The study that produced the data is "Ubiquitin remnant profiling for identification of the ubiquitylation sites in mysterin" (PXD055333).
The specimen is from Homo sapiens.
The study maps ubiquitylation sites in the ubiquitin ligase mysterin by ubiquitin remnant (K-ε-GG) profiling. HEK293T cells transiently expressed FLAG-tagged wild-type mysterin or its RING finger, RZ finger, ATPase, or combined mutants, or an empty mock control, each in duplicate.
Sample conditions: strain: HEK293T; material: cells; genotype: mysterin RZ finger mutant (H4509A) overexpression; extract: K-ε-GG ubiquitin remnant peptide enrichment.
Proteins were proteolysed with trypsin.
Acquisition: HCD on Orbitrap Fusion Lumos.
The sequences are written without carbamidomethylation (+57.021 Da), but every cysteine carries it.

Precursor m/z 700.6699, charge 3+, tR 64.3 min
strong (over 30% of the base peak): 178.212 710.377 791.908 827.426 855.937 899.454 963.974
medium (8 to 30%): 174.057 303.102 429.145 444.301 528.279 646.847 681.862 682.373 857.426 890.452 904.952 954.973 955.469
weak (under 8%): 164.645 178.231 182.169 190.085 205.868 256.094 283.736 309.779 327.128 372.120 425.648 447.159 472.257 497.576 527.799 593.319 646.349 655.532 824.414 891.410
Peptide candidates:
1. [Acetyl]-MESGAYGAAK[GG]AGGSFDLRR	0.99
PTMs: acetylation on the N-terminus and a diglycine remnant of ubiquitin on K10; Chemical formula: C88H138N28O30S; Theoretical neutral mass: 2098.9854 Da; Precursor error: +1.2 ppm; Share of listed intensity explained: 77%; Backbone bonds with an ion: 9 of 18; Neutral mass: 2098.988 Da
Interpreted peaks: b1 at 174.057, b2 at 303.102, b3-18 at 372.120, b4-18 at 429.145, y3 at 444.301, b4 at 447.159, y11^2 at 646.349, y11^2+i at 646.847, y12^2 at 681.862, y13^2 at 710.377, y14^2 at 791.908, y15^2 at 827.426, y16^2 at 855.937, y8-17 at 890.452, y17^2 at 899.454, y18-18^2 at 954.973, y18-17^2 at 955.469, y18^2 at 963.974